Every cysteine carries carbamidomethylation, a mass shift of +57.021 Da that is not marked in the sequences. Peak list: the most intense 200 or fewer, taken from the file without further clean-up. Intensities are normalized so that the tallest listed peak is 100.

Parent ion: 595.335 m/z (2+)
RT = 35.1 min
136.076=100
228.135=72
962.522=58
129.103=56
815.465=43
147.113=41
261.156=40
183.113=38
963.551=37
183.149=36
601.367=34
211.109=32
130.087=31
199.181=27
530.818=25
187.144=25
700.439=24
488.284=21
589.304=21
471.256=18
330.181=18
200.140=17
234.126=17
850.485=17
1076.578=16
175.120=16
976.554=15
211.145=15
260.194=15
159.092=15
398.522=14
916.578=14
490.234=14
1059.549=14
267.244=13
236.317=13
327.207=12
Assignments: [(147.113, "y1 +K"), (261.156, "y2 +N"), (488.284, "y4 +NI"), (601.367, "y5 +L"), (700.439, "y6 +V"), (815.465, "y7 +D"), (1076.578, "y9 +NF"), (228.135, "b2 +LN"), (490.234, "b4 +FD"), (589.304, "b5 +V"), (129.103, "y1-18"), (130.087, "y1-17"), (471.256, "y4-17"), (1059.549, "y9-17"), (211.109, "b2-17"), (200.140, "a2")]
Sequence: LNFDVLNINK (confidence 99%)
Mods: none
Chemical formula: C54H88N14O16
Bonds covered: 8 of 9

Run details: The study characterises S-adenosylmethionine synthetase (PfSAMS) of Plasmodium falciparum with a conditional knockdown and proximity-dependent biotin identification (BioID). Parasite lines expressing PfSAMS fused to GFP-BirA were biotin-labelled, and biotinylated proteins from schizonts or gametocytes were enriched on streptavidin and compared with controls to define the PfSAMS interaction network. Experimental condition: organism: Plasmodium falciparum; strain: NF54; extract: streptavidin pull-down of biotinylated proteins; method: nanoLC-MS/MS Orbitrap Exploris 480 DDA positive mode. The protease used was trypsin. Peptides were fragmented with HCD.